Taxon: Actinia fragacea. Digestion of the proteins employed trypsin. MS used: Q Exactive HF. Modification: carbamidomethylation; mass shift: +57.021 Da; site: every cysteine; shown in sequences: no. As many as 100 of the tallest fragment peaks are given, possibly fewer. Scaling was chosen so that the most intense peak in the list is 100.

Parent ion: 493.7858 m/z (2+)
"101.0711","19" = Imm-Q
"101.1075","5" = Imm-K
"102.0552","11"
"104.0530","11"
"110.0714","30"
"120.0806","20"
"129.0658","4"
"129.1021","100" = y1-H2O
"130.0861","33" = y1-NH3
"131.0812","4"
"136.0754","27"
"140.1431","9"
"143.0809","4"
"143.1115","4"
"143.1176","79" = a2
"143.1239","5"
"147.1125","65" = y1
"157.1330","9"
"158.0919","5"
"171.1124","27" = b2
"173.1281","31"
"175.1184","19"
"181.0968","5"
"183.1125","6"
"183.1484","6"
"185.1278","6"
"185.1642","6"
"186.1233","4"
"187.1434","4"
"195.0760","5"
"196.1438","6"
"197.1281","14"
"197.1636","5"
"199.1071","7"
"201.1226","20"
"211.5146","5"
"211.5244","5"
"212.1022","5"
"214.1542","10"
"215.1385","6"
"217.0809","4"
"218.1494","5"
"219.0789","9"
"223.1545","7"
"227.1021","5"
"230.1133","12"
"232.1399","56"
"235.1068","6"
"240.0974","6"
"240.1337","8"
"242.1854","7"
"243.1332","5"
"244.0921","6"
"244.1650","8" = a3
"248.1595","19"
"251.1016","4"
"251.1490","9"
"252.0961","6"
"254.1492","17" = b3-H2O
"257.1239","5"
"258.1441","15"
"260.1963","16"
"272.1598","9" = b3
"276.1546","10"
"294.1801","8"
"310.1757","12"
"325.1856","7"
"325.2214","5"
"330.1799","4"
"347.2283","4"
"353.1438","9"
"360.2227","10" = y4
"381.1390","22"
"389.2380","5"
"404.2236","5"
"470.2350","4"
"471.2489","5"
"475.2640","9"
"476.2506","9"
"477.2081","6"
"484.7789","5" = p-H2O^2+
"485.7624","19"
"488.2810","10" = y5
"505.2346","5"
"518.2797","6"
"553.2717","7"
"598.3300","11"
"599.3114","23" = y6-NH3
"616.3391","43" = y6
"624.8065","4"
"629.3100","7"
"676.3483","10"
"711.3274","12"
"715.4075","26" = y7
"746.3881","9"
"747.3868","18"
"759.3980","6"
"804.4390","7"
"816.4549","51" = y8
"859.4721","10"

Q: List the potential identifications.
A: GITVQQGGVK
Chance of being right: 0.99

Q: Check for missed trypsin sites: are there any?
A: No, none.

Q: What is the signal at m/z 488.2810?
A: Assignment for m/z 488.2810: y5, i.e. the last 5 residues (QGGVK), charge 1+.

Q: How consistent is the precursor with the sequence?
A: The calculated m/z equals 493.7851; accordingly, the error equals +1.4 ppm.

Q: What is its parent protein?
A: Protein unc-45 homolog B (LOC116306886, A0A6P8J088, Actinia tenebrosa), residues 682 to 691.